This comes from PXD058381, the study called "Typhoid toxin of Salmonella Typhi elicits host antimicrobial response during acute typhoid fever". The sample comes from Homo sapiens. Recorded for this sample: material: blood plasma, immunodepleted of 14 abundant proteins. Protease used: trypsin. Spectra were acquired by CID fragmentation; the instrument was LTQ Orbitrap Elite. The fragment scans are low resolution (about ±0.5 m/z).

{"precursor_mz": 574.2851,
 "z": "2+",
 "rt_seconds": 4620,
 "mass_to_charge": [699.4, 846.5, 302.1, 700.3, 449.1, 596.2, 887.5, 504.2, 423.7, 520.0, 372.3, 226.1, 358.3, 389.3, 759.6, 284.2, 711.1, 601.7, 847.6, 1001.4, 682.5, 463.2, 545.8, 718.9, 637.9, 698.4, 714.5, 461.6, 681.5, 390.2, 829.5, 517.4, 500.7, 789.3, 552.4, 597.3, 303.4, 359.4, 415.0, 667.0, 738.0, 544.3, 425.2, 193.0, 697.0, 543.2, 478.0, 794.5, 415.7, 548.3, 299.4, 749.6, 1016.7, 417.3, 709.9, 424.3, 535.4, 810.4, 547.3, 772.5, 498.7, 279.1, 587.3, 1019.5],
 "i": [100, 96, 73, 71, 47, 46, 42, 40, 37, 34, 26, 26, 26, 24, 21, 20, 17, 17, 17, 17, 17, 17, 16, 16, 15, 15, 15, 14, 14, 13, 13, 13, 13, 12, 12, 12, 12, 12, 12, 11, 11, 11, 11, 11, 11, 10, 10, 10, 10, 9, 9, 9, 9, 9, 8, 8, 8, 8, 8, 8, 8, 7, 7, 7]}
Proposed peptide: [Formyl]-LC[Carbamidomethyl]FFYNKK (prob. 90%)
Calculated mass: 1146.5532 Da | Precursor error: +2.1 ppm | Share of listed intensity explained: 45% | Cleavages seen: 6 of 7 | Species: Homo sapiens | Order taken from the database: N6-K7
Peak labels: 284.2: b2-H2O; 302.1: b2; 372.3: y3-NH3; 389.3: y3; 423.7: y6 2+; 449.1: b3; 504.2: y7 2+; 552.4: y4; 596.2: b4; 597.3: b4 iso1; 699.4: y5; 829.5: y6-NH3; 846.5: y6; 847.6: y6 iso1; 1001.4: b7